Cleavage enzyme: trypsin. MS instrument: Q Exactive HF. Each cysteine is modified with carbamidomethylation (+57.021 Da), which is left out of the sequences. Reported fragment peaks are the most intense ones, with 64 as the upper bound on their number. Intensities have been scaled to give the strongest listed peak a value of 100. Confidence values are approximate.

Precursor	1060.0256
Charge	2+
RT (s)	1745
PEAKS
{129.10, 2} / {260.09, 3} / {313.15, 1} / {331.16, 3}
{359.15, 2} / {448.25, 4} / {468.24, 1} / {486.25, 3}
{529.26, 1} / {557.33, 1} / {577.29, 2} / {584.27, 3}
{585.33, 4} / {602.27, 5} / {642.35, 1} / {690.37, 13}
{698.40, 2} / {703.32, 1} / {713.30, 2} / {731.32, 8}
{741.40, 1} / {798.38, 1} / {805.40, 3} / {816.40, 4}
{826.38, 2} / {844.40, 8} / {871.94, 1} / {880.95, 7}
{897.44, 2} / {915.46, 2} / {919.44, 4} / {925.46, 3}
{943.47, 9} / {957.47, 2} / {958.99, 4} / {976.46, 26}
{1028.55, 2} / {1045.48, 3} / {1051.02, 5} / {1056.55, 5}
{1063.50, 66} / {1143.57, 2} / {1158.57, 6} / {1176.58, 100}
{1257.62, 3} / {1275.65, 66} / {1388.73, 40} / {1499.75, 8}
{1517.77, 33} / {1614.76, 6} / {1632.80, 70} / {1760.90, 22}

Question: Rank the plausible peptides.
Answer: SDGVKDELVLSGNDIESVSR - confident

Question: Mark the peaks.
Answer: [(260.09, "b3"), (331.16, "a4"), (359.15, "b4"), (448.25, "y4"), (486.25, "internal-KDEL"), (577.29, "y5"), (584.27, "b6-H2O"), (602.27, "b6"), (690.37, "y6"), (703.32, "a7"), (713.30, "b7-H2O"), (731.32, "b7"), (805.40, "y7"), (816.40, "a8"), (844.40, "b8"), (871.94, "y16-H2O^2"), (880.95, "y16^2"), (919.44, "y8"), (925.46, "b9-H2O"), (943.47, "b9"), (958.99, "y18^2"), (976.46, "y9"), (1028.55, "a10"), (1045.48, "y10-H2O"), (1051.02, "parent-H2O^2"), (1056.55, "b10"), (1063.50, "y10"), (1143.57, "b11"), (1158.57, "y11-H2O"), (1176.58, "y11"), (1275.65, "y12"), (1388.73, "y13"), (1499.75, "y14-H2O"), (1517.77, "y14"), (1632.80, "y15"), (1760.90, "y16")]

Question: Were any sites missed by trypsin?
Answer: 1 left uncut: after K5.

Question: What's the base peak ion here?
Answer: You are looking at y11 at m/z 1176.58, which corresponds to the last 11 residues (LSGNDIESVSR), charge 1+.

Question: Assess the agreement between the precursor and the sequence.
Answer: m/z calculated: 1060.0293. Resulting error: -3.5 ppm.

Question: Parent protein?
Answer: Large ribosomal subunit protein uL6 alpha-beta domain-containing protein (PPAR00522_LOCUS15896, A0A6U0XEJ6, Polytomella parva), residues 138 to 157.